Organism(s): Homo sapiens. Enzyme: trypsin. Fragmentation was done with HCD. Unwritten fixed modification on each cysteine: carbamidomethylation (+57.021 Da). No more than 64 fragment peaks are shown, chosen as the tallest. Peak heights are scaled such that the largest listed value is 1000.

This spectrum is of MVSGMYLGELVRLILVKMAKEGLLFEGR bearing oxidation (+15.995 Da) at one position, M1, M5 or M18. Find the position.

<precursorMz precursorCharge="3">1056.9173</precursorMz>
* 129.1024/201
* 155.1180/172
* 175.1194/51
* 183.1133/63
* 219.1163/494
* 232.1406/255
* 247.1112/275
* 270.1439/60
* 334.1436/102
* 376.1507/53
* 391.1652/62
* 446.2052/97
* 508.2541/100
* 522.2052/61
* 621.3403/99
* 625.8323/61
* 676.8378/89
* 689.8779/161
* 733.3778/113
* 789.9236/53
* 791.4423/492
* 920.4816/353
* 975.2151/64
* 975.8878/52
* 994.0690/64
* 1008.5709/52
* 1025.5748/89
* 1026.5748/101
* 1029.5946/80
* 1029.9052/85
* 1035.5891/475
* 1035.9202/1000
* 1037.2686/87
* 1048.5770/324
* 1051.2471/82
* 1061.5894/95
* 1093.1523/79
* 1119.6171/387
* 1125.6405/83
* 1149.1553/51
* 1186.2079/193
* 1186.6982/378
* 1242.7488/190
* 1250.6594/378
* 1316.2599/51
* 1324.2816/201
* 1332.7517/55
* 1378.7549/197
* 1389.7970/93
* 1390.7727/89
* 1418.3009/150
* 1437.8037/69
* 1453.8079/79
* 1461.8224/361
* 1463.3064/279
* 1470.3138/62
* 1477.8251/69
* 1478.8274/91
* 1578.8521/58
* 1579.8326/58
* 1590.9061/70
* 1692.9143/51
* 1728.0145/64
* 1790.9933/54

There is a fit between b2 at 247.1112, y25(2+) at 1418.3009 and y26(2+) at 1461.8224 and M1, and none between b2 at 247.1112, y25(2+) at 1418.3009 and y26(2+) at 1461.8224 and M5. Placement on M1 fits b2 at 247.1112, y11 at 1250.6594 and y26(2+) at 1461.8224; placement on M18 does not. The modified residue is M1: M[Oxidation]VSGMYLGELVRLILVKMAKEGLLFEGR.

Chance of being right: 99%
Fragment assignments: {"175.1194": "y1", "183.1133": "b2-CH4SO", "219.1163": "a2", "232.1406": "y2", "247.1112": "b2", "270.1439": "b3-CH4SO", "334.1436": "b3", "391.1652": "b4", "508.2541": "y4", "522.2052": "b5", "621.3403": "y5", "625.8323": "y11(2+)", "676.8378": "b12(2+)", "689.8779": "y12(2+)", "733.3778": "b13(2+)", "789.9236": "b14(2+)", "791.4423": "y7", "920.4816": "y8", "1025.5748": "b18(2+)", "1035.5891": "precursor-CH4SO(3+)", "1035.9202": "precursor-CH4SO(3+) 13C", "1048.5770": "y9", "1051.2471": "precursor-NH3(3+)", "1119.6171": "y10", "1186.2079": "y21(2+)", "1242.7488": "y22(2+)", "1250.6594": "y11", "1324.2816": "y23(2+)", "1378.7549": "y12", "1389.7970": "y24(2+)", "1418.3009": "y25(2+)", "1461.8224": "y26(2+)", "1477.8251": "y13", "1478.8274": "y13 13C", "1578.8521": "b14", "1590.9061": "y14", "1790.9933": "b16"}